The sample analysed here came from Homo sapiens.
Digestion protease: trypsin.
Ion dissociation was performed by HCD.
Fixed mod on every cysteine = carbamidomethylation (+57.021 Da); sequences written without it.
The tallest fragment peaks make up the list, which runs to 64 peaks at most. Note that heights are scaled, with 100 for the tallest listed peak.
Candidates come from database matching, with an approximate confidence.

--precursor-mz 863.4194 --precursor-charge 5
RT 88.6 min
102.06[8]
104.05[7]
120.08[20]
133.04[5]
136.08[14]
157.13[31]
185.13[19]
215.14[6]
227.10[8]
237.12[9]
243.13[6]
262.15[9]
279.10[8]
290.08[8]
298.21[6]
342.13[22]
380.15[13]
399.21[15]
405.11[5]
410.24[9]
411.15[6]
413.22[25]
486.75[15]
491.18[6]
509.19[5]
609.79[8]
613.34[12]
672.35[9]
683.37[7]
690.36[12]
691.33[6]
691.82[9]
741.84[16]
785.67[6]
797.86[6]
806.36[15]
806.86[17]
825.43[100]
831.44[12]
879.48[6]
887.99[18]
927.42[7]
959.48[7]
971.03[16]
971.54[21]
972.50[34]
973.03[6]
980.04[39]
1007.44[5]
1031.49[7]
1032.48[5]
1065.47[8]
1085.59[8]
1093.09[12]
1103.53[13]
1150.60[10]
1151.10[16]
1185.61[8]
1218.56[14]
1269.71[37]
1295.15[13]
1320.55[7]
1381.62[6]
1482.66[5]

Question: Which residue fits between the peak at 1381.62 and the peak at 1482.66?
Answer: Gap of 101.04 observed, consistent with residue mass 101.05 for threonine (T).

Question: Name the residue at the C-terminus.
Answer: Residue: arginine (R).

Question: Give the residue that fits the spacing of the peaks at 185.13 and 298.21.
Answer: The peaks are 113.08 apart, matching leucine or isoleucine (L/I) with residue mass 113.08.

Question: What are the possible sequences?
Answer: ALLTQLLDKASDPHLGTPSPEDCELETYDMFPDTIHSR
Assignment confidence: 99%

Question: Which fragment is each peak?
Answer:
immonium E	102.06
immonium M	104.05
immonium F	120.08
immonium C(cam)	133.04
immonium Y	136.08
a2	157.13
b2	185.13
int(LT)	215.14
int(PE)	227.10
int(EL)	243.13
y2	262.15
int(YD)	279.10
int(CE)	290.08
b3	298.21
int(PED)	342.13
int(TYD)	380.15
y3	399.21
int(EDC)	405.11
y7²⁺	413.22
y8²⁺	486.75
int(ETYD)	509.19
y10²⁺	609.79
y5	613.34
y11²⁺	691.33
y12²⁺	741.84
y19³⁺	785.67
y13-NH3²⁺	797.86
y13²⁺	806.36
y13²⁺ iso1	806.86
y7	825.43
b17-NH3²⁺	879.48
b17²⁺	887.99
y15²⁺	927.42
b19-H2O²⁺	971.03
b19-H2O²⁺ iso1	971.54
y8	972.50
b19²⁺	980.04
y16²⁺	1007.44
b21²⁺	1093.09
y9	1103.53
b22²⁺	1150.60
b22²⁺ iso1	1151.10
y10	1218.56
b12	1269.71
b24²⁺	1295.15
y11	1381.62
y12	1482.66

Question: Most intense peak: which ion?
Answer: Ion y7 is the peak at m/z 825.43: the last 7 residues (PDTIHSR), charge 1+.